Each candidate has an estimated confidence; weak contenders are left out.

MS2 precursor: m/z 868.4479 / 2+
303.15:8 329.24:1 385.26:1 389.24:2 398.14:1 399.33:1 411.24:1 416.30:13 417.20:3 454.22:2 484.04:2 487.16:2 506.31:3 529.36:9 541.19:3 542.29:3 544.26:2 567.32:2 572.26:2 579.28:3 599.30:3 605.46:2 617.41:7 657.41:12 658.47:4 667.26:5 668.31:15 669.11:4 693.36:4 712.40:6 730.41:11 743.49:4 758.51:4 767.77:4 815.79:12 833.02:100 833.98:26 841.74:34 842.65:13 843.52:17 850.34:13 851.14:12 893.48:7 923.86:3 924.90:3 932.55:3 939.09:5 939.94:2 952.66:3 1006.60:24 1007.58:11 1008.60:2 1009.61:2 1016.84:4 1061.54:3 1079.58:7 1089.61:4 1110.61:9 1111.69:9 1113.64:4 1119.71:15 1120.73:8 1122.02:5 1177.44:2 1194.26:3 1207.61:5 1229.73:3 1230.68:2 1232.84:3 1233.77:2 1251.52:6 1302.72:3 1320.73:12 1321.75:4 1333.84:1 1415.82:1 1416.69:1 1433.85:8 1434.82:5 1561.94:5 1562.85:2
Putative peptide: ADTDTLLYE[+57.0215]QIIQR [strong, 90%]
Modified residues: carbamidomethylation on E9; Molecular formula: C75H122N20O27; Calculated mass: 1734.8788 Da; Mass error: +1.4 ppm; Bonds covered: 11 of 13; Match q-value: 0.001; Protein match: SWI/SNF chromatin-remodeling complex subunit SNF5 (SNF5, P18480); Position in protein: 332-345; Taxon: Saccharomyces cerevisiae
Assignments:
mz,ion
303.15,y2
385.26,b4-H2O
399.33,y3-NH3
416.30,y3
417.20,y3 M+1
529.36,y4
599.30,b6-H2O
617.41,b6
657.41,y5
658.47,y5 M+1
712.40,b7-H2O
730.41,b7
833.02,y13^2
843.52,y6
893.48,b8
1006.60,y7
1007.58,y7 M+1
1061.54,b9-H2O
1079.58,b9
1119.71,y8
1120.73,y8 M+1
1207.61,b10
1232.84,y9
1233.77,y9 M+1
1302.72,b11-H2O
1320.73,b11
1321.75,b11 M+1
1333.84,y10
1415.82,b12-H2O
1416.69,b12-NH3
1433.85,b12
1434.82,b12 M+1
1561.94,b13
1562.85,b13 M+1

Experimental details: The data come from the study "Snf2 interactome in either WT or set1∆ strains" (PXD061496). Organism: Saccharomyces cerevisiae. The study asks whether the histone H3K4 methyltransferase complex SET1C/COMPASS interacts with and methylates the SWI/SNF remodeler subunit Snf2 in vivo. GFP-tagged Snf2 was affinity-purified with GFP nanobodies from wild-type and set1 deletion yeast strains (three biological replicates each, plus untagged controls), and co-purifying proteins and modifications were identified by LC-MS/MS. Peptides were produced with trypsin as the protease. Measured on Orbitrap Fusion. Fragment tolerance: 0.5 m/z.